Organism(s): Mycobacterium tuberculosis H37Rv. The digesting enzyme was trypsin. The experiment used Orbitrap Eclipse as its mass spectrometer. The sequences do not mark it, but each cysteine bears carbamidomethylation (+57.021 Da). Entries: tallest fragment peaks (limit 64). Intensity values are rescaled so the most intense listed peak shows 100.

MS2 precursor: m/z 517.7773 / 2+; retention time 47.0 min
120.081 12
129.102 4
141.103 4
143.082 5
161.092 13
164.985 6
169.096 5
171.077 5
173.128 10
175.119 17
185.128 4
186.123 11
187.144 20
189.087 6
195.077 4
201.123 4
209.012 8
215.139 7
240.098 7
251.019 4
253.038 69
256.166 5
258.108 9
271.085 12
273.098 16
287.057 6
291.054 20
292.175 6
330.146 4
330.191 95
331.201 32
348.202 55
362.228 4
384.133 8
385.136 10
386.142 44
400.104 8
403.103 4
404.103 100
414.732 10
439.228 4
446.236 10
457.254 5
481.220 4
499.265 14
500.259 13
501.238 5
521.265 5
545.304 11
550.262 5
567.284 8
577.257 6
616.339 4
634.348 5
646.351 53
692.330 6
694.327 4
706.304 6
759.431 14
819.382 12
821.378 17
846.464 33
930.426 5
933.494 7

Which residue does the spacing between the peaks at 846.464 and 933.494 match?
The step is 87.030; serine (S) has residue mass 87.032 and matches it.

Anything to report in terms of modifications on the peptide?
Nope.

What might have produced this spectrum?
TSSITVDGVR
Reliability: 0.99

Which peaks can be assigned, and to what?
a2 (161.092), b2-H2O (171.077), y1 (175.119), b2 (189.087), b3-H2O (258.108), y8-H2O++ (414.732), y4 (446.236), y5 (545.304), y6 (646.351), y7 (759.431), y8 (846.464), y9 (933.494)

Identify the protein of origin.
Probable membrane glycine and proline rich protein (Rv1097c, O53445), residues 222 to 231.